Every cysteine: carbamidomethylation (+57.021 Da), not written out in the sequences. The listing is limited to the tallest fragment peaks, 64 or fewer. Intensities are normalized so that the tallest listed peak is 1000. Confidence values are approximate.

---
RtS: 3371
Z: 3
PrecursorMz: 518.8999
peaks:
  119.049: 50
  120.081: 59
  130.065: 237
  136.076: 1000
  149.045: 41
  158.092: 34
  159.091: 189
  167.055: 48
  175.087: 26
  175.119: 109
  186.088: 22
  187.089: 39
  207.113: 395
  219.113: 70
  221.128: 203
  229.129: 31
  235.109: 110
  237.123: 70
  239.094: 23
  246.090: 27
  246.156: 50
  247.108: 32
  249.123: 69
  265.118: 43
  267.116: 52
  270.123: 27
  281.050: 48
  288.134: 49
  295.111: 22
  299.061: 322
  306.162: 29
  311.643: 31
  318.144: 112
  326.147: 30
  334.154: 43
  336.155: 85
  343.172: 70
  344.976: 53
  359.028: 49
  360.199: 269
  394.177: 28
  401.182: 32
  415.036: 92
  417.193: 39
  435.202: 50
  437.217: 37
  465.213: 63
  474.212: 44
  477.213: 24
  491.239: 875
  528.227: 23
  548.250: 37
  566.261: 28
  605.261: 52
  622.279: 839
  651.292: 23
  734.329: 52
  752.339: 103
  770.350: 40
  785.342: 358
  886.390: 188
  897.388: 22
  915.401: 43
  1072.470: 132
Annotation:
175.12: y1
246.16: y2
360.20: y3
491.24: y4
622.28: y5
311.64: y5^2
785.34: y6
886.39: y7
1072.47: y8
235.11: b2
336.16: b3
770.35: b6
158.09: y1-17
229.13: y2-17
343.17: y3-17
474.21: y4-17
528.23: y8-17^2
318.14: b3-18
465.21: b4-18
651.29: b5-18
752.34: b6-18
915.40: b7-18
207.11: a2
186.09: NA internal
221.13: TF-28 internal
237.12: YT-28 internal
246.09: MN internal
247.11: YT-18 internal
249.12: TF internal
265.12: YT internal
267.12: YM-28 internal
270.12: WT-18 internal
288.13: WT internal
295.11: YM internal
306.16: FW-28 internal
334.15: FW internal
417.19: TFW-18 internal
435.20: TFW internal
120.08: immonium F
136.08: immonium Y
159.09: immonium W
Ranked matches:
#1 AYTFWTYMMNAR - 0.99
Calculated monoisotopic mass: 1553.6795 Da; Precursor mass error: -1.1 ppm; Explained intensity: 81%; Bonds covered: 10 of 11; Protein match: DNA repair nuclease/redox regulator APEX1 (APEX1, P27695); Protein's organism: Homo sapiens; Neutral mass: 1553.678 Da

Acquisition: Sampled organism(s): Homo sapiens. The experiment used HCD for fragmentation.